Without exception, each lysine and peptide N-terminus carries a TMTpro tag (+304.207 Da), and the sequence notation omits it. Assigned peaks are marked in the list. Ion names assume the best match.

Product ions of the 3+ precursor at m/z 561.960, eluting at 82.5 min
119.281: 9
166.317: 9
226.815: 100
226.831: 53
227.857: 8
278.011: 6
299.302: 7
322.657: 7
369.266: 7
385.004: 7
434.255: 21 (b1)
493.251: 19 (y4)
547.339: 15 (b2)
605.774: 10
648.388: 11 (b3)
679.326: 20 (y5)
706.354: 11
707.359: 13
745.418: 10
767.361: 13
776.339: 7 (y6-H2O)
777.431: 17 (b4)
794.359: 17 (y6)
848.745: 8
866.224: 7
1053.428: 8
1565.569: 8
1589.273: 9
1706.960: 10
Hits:
* ELTELDWGFNR, probability 99%
Modifications: only the fixed ones
Elemental formula: C70[13C]7H115N17[15N]2O23
Bond coverage: 7 of 10
Organism: Bdellovibrio bacteriovorus
Observed mass: 1682.858 Da
Stretches of unproven order: G8-R11

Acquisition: The sample material stems from Bdellovibrio bacteriovorus HD100. Sample details: strain: HD100 and K-12 MG1655; material: cell pellet; genotype: wild type; medium: Ca/HEPES buffer. Cleaved with trypsin. Mass spectrometer: Orbitrap Fusion Lumos.